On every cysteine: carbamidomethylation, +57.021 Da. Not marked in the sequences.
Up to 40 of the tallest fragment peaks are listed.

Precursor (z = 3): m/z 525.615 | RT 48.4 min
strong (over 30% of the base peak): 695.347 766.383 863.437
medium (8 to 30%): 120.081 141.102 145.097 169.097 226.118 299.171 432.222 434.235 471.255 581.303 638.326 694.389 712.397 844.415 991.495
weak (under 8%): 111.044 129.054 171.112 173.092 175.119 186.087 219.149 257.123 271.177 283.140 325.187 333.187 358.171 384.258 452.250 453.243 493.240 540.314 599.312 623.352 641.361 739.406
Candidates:
1. TAQGLIGAPAGGFTSAR (confident, 99%)
Elemental formula: C68H111N21O22
Calculated mass: 1573.8213 Da
Share of listed intensity explained: 90%
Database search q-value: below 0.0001
Taxon: Sordaria macrospora
Residues whose order the peaks leave open: T1-A2, Q3-G4, S15-A16
Peak assignments:
* 175.12 = y1
* 333.19 = y3
* 434.24 = y4
* 581.30 = y5
* 638.33 = y6
* 695.35 = y7
* 766.38 = y8
* 863.44 = y9
* 432.22 = y9²⁺
* 991.50 = y11
* 173.09 = b2
* 358.17 = b4
* 471.26 = b5
* 641.36 = b7
* 712.40 = b8
* 283.14 = b3-H2O
* 453.24 = b5-H2O
* 623.35 = b7-H2O
* 694.39 = b8-H2O
* 145.10 = a2
* 141.10 = int. AP-CO
* 169.10 = int. AP
* 171.11 = int. GL
* 186.09 = int. QG
* 226.12 = int. GAP
* 257.12 = int. AQG
* 299.17 = int. QGL
* 120.08 = imm F

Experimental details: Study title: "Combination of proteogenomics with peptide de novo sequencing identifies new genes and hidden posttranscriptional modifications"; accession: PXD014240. Source organism: Sordaria macrospora. The peptides come from proteins digested with trypsin.